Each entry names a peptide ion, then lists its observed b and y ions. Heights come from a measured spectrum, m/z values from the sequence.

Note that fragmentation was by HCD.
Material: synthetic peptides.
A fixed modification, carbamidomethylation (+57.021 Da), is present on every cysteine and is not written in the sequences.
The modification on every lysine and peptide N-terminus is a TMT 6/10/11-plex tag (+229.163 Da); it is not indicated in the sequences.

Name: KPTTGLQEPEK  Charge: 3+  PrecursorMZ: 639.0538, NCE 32
-----
294.218 [100] b1++
301.689 [250] y3++
342.744 [20] b2++
376.276 [280] y1+
393.268 [30] b3++
430.240 [10] y5++
443.792 [70] b4++
472.302 [200] b5++
505.318 [120] y2+
528.845 [280] b6++
587.428 [220] b1+
592.874 [669] b7++
602.371 [999] y3+
616.340 [50] y9++
657.395 [899] b8++
664.867 [20] y10++
705.922 [30] b9++
731.414 [180] y4+
770.443 [50] b10++
859.472 [70] y5+
943.598 [30] b5+
1029.578 [20] y7+
1056.682 [50] b6+
1184.740 [30] b7+
1313.783 [50] b8+
1328.726 [40] y10+
-----

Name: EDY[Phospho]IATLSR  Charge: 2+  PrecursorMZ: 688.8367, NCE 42
-----
175.119 [999] y1+
262.151 [400] y2+
359.213 [340] b1+
375.235 [230] y3+
474.240 [859] b2+
476.283 [180] y4+
547.320 [160] y5+
660.404 [90] y6+
717.269 [549] b3+
830.353 [330] b4+
901.391 [270] b5+
903.434 [180] y7+
1002.438 [50] b6+
1018.461 [80] y8+
-----

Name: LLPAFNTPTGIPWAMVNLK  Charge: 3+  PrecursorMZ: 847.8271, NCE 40
-----
343.254 [699] b1+
376.276 [839] y1+
456.338 [999] b2+
489.360 [360] y2+
553.391 [80] b3+
603.403 [599] y3+
624.428 [689] b4+
702.471 [320] y4+
771.497 [370] b5+
833.512 [200] y5+
885.540 [390] b6+
904.549 [190] y6+
986.587 [290] b7+
1187.681 [190] y8+
1241.709 [70] b10+
-----

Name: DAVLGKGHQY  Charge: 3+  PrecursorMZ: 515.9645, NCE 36
-----
182.081 [60] y1+
310.140 [40] y2+
345.197 [90] b1+
416.234 [210] b2+
447.199 [20] y3+
459.753 [10] y6++
515.303 [370] b3+
516.295 [200] y7++
521.837 [460] b6++
550.347 [999] b7++
618.877 [350] b8++
628.387 [80] b4+
685.408 [30] b5+
918.500 [20] y6+
-----

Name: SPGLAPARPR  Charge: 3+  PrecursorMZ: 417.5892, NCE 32
-----
175.119 [130] y1+
214.640 [10] y3++
250.159 [10] y4++
272.172 [140] y2+
298.685 [579] y5++
317.202 [240] b1+
334.204 [210] y6++
390.746 [30] y7++
419.256 [30] y8++
428.273 [20] y3+
467.783 [679] y9++
471.276 [999] b3+
490.298 [70] b8++
499.310 [80] y4+
538.824 [90] b9++
584.361 [989] b4+
596.363 [589] y5+
655.398 [350] b5+
667.400 [120] y6+
780.484 [20] y7+
823.488 [10] b7+
837.505 [30] y8+
934.558 [10] y9+
-----

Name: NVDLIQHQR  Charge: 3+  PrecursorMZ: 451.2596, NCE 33
-----
175.119 [160] y1+
220.622 [70] y3++
284.651 [20] y4++
303.178 [140] y2+
341.193 [50] y5++
344.213 [100] b1+
397.735 [40] y6++
440.236 [370] y3+
443.282 [150] b2+
558.308 [999] b3+
568.295 [559] y4+
671.393 [539] b4+
681.379 [110] y5+
784.477 [80] b5+
794.463 [10] y6+
912.535 [20] b6+
-----

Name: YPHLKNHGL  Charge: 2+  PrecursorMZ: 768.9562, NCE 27
-----
326.182 [110] y3+
393.234 [999] b1+
440.225 [90] y4+
549.347 [100] b5++
572.843 [829] y8++
606.369 [140] b6++
627.345 [90] b3+
674.898 [749] b7++
703.409 [330] b8++
740.429 [120] b4+
797.483 [170] y5+
910.567 [90] y6+
1097.687 [70] b5+
1144.679 [899] y8+
1211.730 [80] b6+
-----